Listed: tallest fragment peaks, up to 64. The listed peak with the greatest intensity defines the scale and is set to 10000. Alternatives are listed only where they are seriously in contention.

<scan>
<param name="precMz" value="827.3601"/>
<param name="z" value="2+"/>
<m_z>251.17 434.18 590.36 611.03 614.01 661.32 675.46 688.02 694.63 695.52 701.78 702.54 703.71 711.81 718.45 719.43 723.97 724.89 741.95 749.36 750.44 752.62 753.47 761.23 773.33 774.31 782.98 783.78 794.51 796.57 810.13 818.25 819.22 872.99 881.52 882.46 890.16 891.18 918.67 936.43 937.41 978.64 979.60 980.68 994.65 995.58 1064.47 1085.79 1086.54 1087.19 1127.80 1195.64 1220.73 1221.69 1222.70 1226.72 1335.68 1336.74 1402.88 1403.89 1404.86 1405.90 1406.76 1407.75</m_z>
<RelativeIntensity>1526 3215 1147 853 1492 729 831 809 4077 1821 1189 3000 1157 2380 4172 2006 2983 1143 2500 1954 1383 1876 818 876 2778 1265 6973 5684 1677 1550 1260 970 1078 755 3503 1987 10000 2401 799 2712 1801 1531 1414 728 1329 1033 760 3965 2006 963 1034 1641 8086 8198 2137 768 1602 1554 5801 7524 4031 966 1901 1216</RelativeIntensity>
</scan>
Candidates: {"SC[Carbamidomethyl]ADPELYGAWDAAK": "confident, 99%"}
PTMs: carbamidomethylation on C2; Formula: C72H104N18O25S; Calculated mass: 1652.7141 Da; Mass error: -5.1 ppm; Bond coverage: 8 of 14; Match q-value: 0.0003; Source protein: Peptidase M11 gametolysin domain-containing protein (CHLRE_06g278164v5, A0A2K3DP22); Location: 287-301; Species: Chlamydomonas reinhardtii
Peak annotations:
b4+: 434.18
y5+: 590.36
y11++: 611.03
y6+: 661.32
y7+: 718.45
y7+ 13C: 719.43
b7+: 773.33
b7+ 13C: 774.31
p-H2O++: 818.25
y8+: 881.52
y8+ 13C: 882.46
b8+: 936.43
b8+ 13C: 937.41
y9+: 994.65
y9+ 13C: 995.58
b10+: 1064.47
y11+: 1220.73
y12+: 1335.68
y12+ 13C: 1336.74
y13+: 1406.76
y13+ 13C: 1407.75

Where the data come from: Species sampled: Chlamydomonas reinhardtii. Experimental condition: run type: fraction series; strain: UTEX 2337 (cell wall-less); material: whole cells; extract: nuclear extract (CelLytic PN kit); method: size exclusion fractionation (BioSep-SEC-s4000), Orbitrap Fusion; fraction: 34. Digestion was done with trypsin. Low-resolution MS/MS; allow 0.5 m/z on fragment masses.